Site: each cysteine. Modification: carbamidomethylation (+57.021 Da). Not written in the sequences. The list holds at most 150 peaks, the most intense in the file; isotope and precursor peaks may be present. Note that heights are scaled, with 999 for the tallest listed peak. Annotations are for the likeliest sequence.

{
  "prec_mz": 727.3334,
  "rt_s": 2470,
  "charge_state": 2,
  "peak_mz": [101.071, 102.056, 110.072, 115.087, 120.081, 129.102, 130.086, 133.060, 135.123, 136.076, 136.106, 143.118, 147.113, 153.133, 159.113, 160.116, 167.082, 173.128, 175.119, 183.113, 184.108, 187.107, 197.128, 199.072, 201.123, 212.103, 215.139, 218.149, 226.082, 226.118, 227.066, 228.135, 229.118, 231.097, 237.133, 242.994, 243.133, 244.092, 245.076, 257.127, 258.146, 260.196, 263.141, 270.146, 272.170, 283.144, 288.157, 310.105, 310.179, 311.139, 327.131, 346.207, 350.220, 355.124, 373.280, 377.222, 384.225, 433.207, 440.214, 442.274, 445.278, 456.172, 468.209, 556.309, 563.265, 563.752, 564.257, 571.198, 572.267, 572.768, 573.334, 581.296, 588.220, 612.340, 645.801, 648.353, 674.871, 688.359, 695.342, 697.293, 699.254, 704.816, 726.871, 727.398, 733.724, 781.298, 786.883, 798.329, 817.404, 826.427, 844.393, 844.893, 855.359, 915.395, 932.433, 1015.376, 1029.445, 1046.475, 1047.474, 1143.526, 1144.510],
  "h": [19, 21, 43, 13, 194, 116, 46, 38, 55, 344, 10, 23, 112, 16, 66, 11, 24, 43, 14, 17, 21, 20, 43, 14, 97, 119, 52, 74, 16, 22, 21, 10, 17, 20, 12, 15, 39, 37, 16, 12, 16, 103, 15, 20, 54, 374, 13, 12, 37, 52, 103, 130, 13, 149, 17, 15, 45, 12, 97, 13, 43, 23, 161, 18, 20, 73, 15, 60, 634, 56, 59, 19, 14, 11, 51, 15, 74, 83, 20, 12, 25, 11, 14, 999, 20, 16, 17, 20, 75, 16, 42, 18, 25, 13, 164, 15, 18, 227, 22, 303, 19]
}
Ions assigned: 147.113 -> y1 +K, 218.149 -> y2 +A, 346.207 -> y4 +GA, 445.278 -> y5 +V, 573.334 -> y6 +Q, 688.359 -> y7 +D, 817.404 -> y8 +E, 932.433 -> y9 +D, 1046.475 -> y10 +N, 1143.526 -> y11 +P, 572.267 -> y11^2, 645.801 -> y12^2 +F, 311.139 -> b2 +YF, 129.102 -> y1-18, 130.086 -> y1-17, 201.123 -> y2-17, 556.309 -> y6-17, 1029.445 -> y10-17, 563.265 -> y11-18^2, 563.752 -> y11-17^2, 283.144 -> a2, 184.108 -> internal PN-28, 212.103 -> internal PN, 227.066 -> internal DE-18, 228.135 -> internal QV, 244.092 -> internal DQ, 245.076 -> internal DE, 327.131 -> internal PND, 456.172 -> internal PNDE, 571.198 -> internal PNDED, 699.254 -> internal PNDEDQ, 101.071 -> imm(Q), 102.056 -> imm(E), 120.081 -> imm(F), 136.076 -> imm(Y), 564.257 -> y11-17^2 isotope, 572.768 -> y11^2 isotope, 1047.474 -> y10 isotope
Interpretation: YFPNDEDQVGAAK, probability 0.99
PTMs: none
Molecular formula: C64H92N16O23
Monoisotopic mass: 1452.6521 Da
Precursor mass error: +0.1 ppm
Share of listed intensity explained: 58%
Source protein: Prolyl 4-hydroxylase subunit alpha-1 (P4HA1, P13674)
Protein positions: 120-132
Organism: Homo sapiens

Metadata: The sample is from Homo sapiens. Sample conditions: strain: HCA2-hTert; material: primary fibroblasts; genotype: ATG7 knockout; treatment: heavy SILAC labeling (13C6 Arg, 13C6 Lys); time: 2 days of labeling; medium: SILAC MEM with 15% dialyzed FBS; setting: confluent quiescent culture. How were the ions fragmented? By HCD.